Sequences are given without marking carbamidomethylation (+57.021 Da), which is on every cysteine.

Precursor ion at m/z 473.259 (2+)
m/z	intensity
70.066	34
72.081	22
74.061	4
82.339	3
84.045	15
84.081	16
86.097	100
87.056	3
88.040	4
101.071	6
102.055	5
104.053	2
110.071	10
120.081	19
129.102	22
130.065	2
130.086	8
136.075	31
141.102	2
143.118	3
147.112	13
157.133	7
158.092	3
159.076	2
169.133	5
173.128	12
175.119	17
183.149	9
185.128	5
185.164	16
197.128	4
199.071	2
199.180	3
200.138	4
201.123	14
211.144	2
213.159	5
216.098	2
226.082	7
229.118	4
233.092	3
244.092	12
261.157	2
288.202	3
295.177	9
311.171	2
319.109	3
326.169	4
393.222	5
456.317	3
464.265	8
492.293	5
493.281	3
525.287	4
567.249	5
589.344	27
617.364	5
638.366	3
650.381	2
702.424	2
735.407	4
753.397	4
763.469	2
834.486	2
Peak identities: y1 at 175.119, y3 at 393.222, y4 at 492.293, y5 at 589.344, y5^2 at 295.177, y6 at 702.424, b2 at 244.092, y1-NH3 at 158.092, b2-H2O at 226.082, b7-H2O at 753.397, a1 at 102.055, a2 at 216.098, internal-PV-CO at 169.133, internal-LP-CO at 183.149, internal-PV at 197.128, internal-LP at 211.144, P immonium at 70.066, V immonium at 72.081, E-H2O immonium at 84.045, L/I immonium at 86.097, N immonium at 87.056, F immonium at 120.081
Plausible peptides:
1) ENLPVAFR (90%)
Modified residues: none
Chemical formula: C43H68N12O12
Cleavages seen: 5 of 7
Measured neutral mass: 944.503 Da

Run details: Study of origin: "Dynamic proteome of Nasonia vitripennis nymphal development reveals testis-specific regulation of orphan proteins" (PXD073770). The sample was obtained from Nasonia vitripennis. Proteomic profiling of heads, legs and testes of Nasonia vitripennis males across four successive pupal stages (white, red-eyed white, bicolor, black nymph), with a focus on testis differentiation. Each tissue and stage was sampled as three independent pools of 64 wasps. The digestion used trypsin. The data come from Q Exactive HF.